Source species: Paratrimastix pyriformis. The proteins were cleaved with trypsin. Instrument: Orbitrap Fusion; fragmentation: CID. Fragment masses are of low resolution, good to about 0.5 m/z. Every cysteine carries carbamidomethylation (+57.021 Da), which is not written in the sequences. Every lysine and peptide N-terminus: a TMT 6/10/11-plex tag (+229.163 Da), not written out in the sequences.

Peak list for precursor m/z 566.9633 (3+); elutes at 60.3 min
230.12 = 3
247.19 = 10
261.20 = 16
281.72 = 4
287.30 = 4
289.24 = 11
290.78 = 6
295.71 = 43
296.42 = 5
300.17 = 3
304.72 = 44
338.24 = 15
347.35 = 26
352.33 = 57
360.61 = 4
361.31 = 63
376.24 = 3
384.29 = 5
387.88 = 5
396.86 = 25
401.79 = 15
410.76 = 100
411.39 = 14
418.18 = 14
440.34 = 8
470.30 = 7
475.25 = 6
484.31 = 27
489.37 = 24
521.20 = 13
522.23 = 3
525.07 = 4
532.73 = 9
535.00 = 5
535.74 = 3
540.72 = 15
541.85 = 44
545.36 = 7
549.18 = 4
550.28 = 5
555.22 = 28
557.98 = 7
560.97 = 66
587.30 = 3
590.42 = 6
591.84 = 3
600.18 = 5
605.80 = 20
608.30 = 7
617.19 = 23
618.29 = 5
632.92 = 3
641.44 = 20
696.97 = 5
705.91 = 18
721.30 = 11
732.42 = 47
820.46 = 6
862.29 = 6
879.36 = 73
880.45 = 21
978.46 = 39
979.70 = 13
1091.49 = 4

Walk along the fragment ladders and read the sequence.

Precursor neutral mass is 1697.868 Da (m/z 566.9633, charge state 3+).

Starting from water plus a proton (19.018), the y series reads from the C-terminus:
y2 289.24: +270.22 = a gap, perhaps N + R
y3 418.18: +128.94 = E
y4 489.37: +71.19 = A
y5 617.19: +127.82 = Q
y6 732.42: +115.23 = D
y7 879.36: +146.94 = F
y8 978.46: +99.10 = V
y9 1091.49: +113.03 = L/I
Last y ion to whole peptide (MH+): 607.39 = a stretch that the mass alone does not identify

b ladder, read from the N-terminal end, beginning with a proton (1.007):
b1 287.30: +286.29 = G with the terminal +229.16
b2 384.29: +96.99 = P
b3 521.20: +136.91 = H
b4 608.30: +87.10 = S
b5 721.30: +113.00 = L/I
b6 820.46: +99.16 = V

Partial sequence: GPHSLVFDQAE[270.22 Da]. L = Leu or Ile.

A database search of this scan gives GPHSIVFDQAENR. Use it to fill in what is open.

270.22 = NR (calculated 270.144)
Calculated mass 1697.869 Da; observed 1697.868 Da.

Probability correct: 99%
Annotated peaks: b6(2+) 410.76, y7 879.36, precursor-H2O(3+) 560.97, b5(2+) 361.31, y6 732.42, b4(2+) 304.72, b8(2+) 541.85, y8 978.46, b7(2+) 484.31, y4 489.37, y5 617.19, y7 isotope 880.45, b9(2+) 605.80, b10(2+) 641.44, b11(2+) 705.91, b3(2+) 261.20, b6-H2O(2+) 401.79, y3 418.18, b3 521.20, y2 289.24, b5 721.30, b8-H2O(2+) 532.73, y7(2+) 440.34, b4 608.30, b6 820.46, y5 isotope 618.29, y5-NH3 600.18, b2 384.29, b1 287.30, y9 1091.49, b3 isotope 522.23